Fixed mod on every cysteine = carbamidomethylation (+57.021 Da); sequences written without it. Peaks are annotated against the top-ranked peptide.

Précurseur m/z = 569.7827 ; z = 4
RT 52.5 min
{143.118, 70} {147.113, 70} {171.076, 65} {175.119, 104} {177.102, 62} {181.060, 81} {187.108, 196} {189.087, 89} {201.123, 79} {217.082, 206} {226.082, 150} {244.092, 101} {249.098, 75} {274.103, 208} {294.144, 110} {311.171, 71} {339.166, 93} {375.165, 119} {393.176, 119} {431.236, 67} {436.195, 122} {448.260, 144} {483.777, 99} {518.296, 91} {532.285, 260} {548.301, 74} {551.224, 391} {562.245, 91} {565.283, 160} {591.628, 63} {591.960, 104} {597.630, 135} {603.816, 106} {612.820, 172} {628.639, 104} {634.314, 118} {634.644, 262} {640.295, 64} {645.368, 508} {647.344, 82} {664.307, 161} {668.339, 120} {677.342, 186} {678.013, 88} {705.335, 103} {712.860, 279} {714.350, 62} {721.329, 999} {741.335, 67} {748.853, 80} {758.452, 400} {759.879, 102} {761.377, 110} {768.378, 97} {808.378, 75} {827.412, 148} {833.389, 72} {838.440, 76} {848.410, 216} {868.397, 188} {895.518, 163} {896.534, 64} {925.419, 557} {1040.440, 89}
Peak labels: {"y5": 645.368, "y6": 758.452, "y12++": 712.860, "y4": 532.285, "y11++": 677.342, "y10++": 612.820, "y7": 895.518, "b2-H2O": 226.082, "y14++": 827.412, "y7++": 448.260, "y15+++": 597.630, "y11-H2O++": 668.339, "y10-H2O++": 603.816, "y1": 175.119, "b6-H2O": 705.335, "b2": 244.092, "y8++": 483.777, "y13-NH3++": 768.378, "b3-H2O": 339.166, "y17+++": 678.013, "y9++": 548.301, "b7-H2O": 833.389, "y3": 431.236}
Rank 1: ENLQHTQAEEEAHLLTQQR picked at isotope +1 (confidence 0.90)
Taxon: Homo sapiens

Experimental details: Material from Homo sapiens was analysed. Sample conditions: strain: NB4; material: cells; medium: RPMI-1640; method: label-free nanoLC-MS/MS, Q Exactive, Top10 HCD. Protease for the digest: trypsin. These are HCD spectra.